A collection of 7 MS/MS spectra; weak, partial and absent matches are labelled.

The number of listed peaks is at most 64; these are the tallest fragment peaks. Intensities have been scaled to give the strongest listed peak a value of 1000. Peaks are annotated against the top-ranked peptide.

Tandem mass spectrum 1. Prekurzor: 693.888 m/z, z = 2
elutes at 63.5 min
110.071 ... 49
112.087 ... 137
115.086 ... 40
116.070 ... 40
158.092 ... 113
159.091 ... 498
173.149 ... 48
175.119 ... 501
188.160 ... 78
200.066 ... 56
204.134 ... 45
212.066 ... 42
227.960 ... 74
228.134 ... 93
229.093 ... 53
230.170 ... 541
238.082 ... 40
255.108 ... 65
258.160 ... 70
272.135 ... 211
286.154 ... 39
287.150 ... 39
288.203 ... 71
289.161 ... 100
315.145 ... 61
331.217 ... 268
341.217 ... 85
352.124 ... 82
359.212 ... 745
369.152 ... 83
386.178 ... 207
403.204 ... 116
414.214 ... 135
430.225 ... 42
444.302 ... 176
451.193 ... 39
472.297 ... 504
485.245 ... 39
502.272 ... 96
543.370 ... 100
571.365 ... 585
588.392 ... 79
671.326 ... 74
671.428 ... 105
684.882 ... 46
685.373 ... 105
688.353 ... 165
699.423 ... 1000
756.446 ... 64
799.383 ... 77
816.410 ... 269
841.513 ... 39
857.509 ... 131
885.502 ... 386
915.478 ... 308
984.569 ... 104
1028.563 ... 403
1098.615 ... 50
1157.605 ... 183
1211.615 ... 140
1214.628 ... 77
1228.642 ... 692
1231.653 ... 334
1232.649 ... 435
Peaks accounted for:
175.12	y1
289.16	y2
403.20	y3
502.27	y4
688.35	y5
816.41	y6
915.48	y7
1028.56	y8
359.21	b1
472.30	b2
571.37	b3
699.42	b4
885.50	b5
984.57	b6
1098.62	b7
158.09	y1-17
272.14	y2-17
386.18	y3-17
485.25	y4-17
671.33	y5-17
799.38	y6-17
331.22	a1
444.30	a2
543.37	a3
671.43	a4
857.51	a5
684.88	prec-18^2
685.37	prec-17^2
228.13	VQ internal
229.09	NN internal
258.16	WV-28 internal
286.15	WV internal
287.15	QW-28 internal
315.15	QW internal
341.22	IVQ internal
414.21	VQW internal
112.09	R-17 immonium
159.09	W immonium
230.17	tag ion
Sequence: [TMT6plex]-EIVQWVNNR (0.99)
Calculated mass: 1385.7618 Da

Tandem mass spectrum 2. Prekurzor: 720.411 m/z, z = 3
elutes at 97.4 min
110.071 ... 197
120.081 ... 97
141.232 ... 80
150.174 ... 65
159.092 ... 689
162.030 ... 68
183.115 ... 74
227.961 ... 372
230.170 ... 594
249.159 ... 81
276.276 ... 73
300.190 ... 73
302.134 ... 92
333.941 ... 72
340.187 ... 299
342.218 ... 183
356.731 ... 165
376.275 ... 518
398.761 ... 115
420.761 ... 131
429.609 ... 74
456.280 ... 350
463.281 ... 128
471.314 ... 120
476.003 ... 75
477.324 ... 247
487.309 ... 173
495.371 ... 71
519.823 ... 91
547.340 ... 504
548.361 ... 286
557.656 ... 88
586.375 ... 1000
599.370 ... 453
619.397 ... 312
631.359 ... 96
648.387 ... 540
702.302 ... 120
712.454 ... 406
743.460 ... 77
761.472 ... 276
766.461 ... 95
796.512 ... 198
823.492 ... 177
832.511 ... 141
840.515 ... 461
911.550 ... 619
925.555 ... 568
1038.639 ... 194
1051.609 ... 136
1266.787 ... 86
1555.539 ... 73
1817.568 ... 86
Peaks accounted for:
376.28	y1
547.34	y3
648.39	y4
761.47	y5
832.51	y6
471.31	b2
599.37	b4
712.45	b5
840.52	b6
911.55	b7
631.36	y4-17
743.46	y5-18
823.49	b6-17
302.13	TEA internal
159.09	W immonium
230.17	tag ion
Sequence: [TMT6plex]-LQAGIQAWTEALTGNK[TMT6plex] (0.99)
Calculated mass: 2158.2152 Da

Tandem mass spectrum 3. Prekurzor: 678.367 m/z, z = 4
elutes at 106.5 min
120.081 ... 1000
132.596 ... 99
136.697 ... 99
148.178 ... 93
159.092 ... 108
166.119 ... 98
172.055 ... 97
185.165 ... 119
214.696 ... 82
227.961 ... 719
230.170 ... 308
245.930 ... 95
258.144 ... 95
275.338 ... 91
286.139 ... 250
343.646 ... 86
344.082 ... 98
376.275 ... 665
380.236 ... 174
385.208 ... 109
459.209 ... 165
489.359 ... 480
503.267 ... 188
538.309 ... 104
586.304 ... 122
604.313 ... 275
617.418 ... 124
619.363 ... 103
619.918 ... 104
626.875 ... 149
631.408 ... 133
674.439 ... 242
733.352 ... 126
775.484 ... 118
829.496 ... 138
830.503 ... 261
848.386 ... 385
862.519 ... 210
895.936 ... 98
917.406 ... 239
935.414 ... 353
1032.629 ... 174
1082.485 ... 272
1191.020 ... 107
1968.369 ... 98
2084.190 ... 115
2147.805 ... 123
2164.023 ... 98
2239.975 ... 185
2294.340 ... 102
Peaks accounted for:
376.28	y1
489.36	y2
617.42	y3
674.44	y4
775.48	y5
862.52	y6
1032.63	y8
503.27	b3
604.31	b4
733.35	b5
848.39	b6
935.41	b7
1082.49	b8
586.30	b4-18
917.41	b7-18
258.14	GLS internal
286.14	IGD internal
385.21	GDLV internal
120.08	F immonium
230.17	tag ion
Sequence: [TMT6plex]-SGETEDSFIGDLVVGLSTGQIK[TMT6plex] (0.99)
Calculated mass: 2709.4478 Da

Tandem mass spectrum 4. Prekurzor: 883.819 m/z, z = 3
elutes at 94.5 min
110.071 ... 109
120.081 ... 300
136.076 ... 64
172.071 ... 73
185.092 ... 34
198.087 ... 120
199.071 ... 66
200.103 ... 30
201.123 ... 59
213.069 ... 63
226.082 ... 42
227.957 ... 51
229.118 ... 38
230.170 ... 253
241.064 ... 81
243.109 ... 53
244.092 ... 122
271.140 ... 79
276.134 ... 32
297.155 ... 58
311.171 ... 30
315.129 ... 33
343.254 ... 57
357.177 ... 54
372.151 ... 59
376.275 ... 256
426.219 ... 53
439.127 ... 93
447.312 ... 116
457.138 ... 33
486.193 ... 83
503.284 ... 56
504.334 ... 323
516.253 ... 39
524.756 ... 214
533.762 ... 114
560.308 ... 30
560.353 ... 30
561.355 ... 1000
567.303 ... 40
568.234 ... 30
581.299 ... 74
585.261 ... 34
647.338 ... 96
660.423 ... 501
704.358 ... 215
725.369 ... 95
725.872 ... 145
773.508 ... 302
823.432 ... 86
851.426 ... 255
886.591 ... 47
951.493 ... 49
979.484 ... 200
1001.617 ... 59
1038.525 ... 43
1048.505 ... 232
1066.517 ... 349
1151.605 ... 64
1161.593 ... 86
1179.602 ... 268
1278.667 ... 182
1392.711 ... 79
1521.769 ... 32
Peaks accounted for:
376.28	y1
447.31	y2
504.33	y3
561.36	y4
660.42	y5
773.51	y6
886.59	y7
1001.62	y8
343.25	b1
503.28	b2
560.31	b3
647.34	b4
704.36	b5
851.43	b6
979.48	b7
1066.52	b8
1179.60	b9
1278.67	b10
1392.71	b11
1048.51	b8-18
1161.59	b9-18
823.43	a6
951.49	a7
1038.53	a8
1151.61	a9
172.07	NG internal
200.10	AQ internal
201.12	SI internal
229.12	DI internal
243.11	NGA internal
244.09	QD internal
271.14	VNG internal
276.13	FQ internal
315.13	AQD internal
357.18	QDI internal
372.15	GAQD internal
120.08	F immonium
230.17	tag ion
Sequence: [TMT6plex]-LC[Carbamidomethyl]GSGFQSIVNGAQDILVGGAK[TMT6plex] (0.99)
Calculated mass: 2648.4362 Da

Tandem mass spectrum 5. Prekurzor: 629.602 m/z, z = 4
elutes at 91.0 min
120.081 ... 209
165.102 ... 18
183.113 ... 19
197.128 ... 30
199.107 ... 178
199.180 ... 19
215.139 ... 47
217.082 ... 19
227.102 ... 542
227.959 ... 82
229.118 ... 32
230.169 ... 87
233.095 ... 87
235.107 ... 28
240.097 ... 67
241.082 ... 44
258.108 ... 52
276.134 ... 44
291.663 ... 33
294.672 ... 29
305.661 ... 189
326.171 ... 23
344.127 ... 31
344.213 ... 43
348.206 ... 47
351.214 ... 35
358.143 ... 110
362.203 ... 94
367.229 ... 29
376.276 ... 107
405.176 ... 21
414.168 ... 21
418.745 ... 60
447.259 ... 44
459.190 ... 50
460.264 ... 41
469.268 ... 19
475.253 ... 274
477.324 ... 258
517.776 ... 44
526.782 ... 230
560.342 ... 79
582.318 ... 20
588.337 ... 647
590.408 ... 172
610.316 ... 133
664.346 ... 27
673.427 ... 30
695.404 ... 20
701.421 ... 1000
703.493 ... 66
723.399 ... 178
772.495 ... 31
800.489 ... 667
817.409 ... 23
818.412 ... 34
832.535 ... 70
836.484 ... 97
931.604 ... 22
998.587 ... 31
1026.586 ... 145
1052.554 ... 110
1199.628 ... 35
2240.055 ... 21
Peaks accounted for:
376.28	y1
477.32	y2
590.41	y3
703.49	y4
832.54	y5
931.60	y6
367.23	b1
610.32	b3
305.66	b3^2
723.40	b4
362.20	b4^2
836.48	b5
418.75	b5^2
469.27	b6^2
1052.55	b7
526.78	b7^2
1199.63	b8
664.35	b9^2
460.26	b6-18^2
517.78	b7-18^2
582.32	a3
695.40	a4
405.18	FQE internal
120.08	F immonium
230.17	tag ion
Sequence: [TMT6plex]-HNEIITDFQEQVEILTK[TMT6plex] (0.99)
Calculated mass: 2514.3735 Da

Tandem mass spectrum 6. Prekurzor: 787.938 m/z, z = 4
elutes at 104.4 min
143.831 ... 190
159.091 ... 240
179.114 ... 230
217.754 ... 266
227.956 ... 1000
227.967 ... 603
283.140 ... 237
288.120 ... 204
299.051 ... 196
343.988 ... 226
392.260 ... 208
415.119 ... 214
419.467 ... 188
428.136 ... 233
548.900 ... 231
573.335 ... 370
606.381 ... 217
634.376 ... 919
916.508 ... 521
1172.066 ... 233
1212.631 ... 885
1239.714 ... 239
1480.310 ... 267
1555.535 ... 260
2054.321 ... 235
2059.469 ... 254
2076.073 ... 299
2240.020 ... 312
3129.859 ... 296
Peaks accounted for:
573.34	y5
1212.63	y10
634.38	b4
916.51	b7
606.38	a4
283.14	PAN internal
159.09	W immonium
Sequence: [TMT6plex]-FSGLPANPLLTQQLQVPENWLVEAVR (0.60)

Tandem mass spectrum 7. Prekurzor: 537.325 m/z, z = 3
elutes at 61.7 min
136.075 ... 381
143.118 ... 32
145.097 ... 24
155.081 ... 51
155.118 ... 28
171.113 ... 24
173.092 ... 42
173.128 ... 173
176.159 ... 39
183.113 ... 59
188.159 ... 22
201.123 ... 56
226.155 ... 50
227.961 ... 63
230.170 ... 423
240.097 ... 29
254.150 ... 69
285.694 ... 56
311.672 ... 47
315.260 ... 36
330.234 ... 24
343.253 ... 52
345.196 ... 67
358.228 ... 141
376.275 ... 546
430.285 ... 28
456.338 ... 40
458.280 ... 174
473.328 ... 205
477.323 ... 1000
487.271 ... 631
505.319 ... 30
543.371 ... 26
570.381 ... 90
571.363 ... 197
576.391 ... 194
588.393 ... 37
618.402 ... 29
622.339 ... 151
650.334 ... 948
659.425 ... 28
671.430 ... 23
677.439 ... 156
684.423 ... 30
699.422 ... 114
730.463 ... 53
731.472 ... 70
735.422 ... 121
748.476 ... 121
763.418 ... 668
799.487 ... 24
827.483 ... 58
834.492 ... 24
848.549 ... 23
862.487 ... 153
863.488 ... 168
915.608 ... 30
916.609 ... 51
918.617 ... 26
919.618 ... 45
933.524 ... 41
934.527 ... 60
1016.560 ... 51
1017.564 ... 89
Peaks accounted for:
376.28	y1
477.32	y2
576.39	y3
677.44	y4
748.48	y5
358.23	b1
487.27	b2
650.33	b3
763.42	b4
862.49	b5
933.52	b6
659.43	y4-18
730.46	y5-18
1016.56	b7-18
330.23	a1
622.34	a3
735.42	a4
834.49	a5
143.12	VA-28 internal
145.10	AT-28 internal
155.08	AT-18 internal
171.11	VA internal
173.09	AT internal
173.13	TV-28 internal
183.11	TV-18 internal
201.12	TV internal
136.08	Y immonium
230.17	tag ion
863.49	b5 M+1
Sequence: [TMT6plex]-QEYIVATVTK[TMT6plex] (0.99)
Calculated mass: 1608.9493 Da

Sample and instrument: Biological source: Drosophila melanogaster. Experimental condition: material: embryos; time: 18-24 h after egg laying; extract: anti-HA immunoprecipitation; mixed conditions: BRWD3-HA IP and Oregon-R control IP, 3 replicates each. The digestion used trypsin. Instrument: Orbitrap Fusion; fragmentation: HCD.